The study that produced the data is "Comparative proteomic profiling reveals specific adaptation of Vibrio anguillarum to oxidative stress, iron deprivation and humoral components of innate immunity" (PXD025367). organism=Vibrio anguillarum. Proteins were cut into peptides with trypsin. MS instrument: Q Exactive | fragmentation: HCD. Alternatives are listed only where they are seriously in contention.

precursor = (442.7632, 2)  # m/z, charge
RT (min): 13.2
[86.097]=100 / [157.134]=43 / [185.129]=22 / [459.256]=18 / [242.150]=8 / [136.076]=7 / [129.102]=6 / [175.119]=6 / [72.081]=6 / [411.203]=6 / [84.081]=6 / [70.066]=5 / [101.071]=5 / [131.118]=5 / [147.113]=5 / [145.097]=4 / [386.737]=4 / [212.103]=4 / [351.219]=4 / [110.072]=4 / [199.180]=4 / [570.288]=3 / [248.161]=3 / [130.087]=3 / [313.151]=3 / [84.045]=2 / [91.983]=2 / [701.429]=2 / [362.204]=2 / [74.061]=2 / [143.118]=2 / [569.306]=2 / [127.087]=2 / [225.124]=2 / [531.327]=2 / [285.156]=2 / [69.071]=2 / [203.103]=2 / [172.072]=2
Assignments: 147.11 = y1 +K | 248.16 = y2 +T | 362.20 = y3 +N | 459.26 = y4 +P | 185.13 = b2 +AL | 129.10 = y1-H2O | 130.09 = y1-NH3 | 569.31 = y5-H2O | 570.29 = y5-NH3 | 285.16 = y5-H2O++ | 157.13 = a2 | 212.10 = int PN | 242.15 = int IQ | 313.15 = int PNT | 70.07 = imm P | 74.06 = imm T | 84.05 = imm Q-NH3 | 84.08 = imm K-NH3 | 86.10 = imm L/I | 101.07 = imm Q
Candidate peptides:
  ALIQPNTK - near certain
Mods: none
Molecular formula: C39H69N11O12
Matched intensity: 79%
Bonds covered: 5 of 7
Stretches of unproven order: A1-L2, I3-Q4